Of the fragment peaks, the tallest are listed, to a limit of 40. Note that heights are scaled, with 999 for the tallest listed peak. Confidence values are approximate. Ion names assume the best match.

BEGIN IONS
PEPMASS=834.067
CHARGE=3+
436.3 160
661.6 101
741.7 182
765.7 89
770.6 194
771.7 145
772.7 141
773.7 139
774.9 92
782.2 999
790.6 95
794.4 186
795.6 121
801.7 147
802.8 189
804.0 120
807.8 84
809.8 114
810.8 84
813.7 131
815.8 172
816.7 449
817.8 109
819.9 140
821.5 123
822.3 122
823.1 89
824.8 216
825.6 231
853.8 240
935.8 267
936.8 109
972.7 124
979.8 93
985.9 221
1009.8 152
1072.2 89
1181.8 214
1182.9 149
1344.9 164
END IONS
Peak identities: 972.7 = y9+; 979.8 = y18++
Interpretation: EKGEVSPPSPDYLESNPDTVSPR, 0.90
Molecular formula: C107H166N28O41 | Theoretical neutral mass: 2499.1765 Da | Bond coverage: 2 of 22 | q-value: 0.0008 | Precursor neutral mass: 2499.179 Da | Residues the ladder does not order: E1-V5, S6-E14, S15-R23

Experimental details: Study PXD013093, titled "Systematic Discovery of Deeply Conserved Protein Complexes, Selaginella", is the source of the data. Derived from Selaginella moellendorffii. Conditions of this sample: run type: fraction series; material: green tissue; extract: native protein extract, size exclusion chromatography; fraction: SEC fraction 23. Protease used: trypsin. The instrument used was Orbitrap Fusion Lumos. Fragment m/z values are accurate only to about 0.5.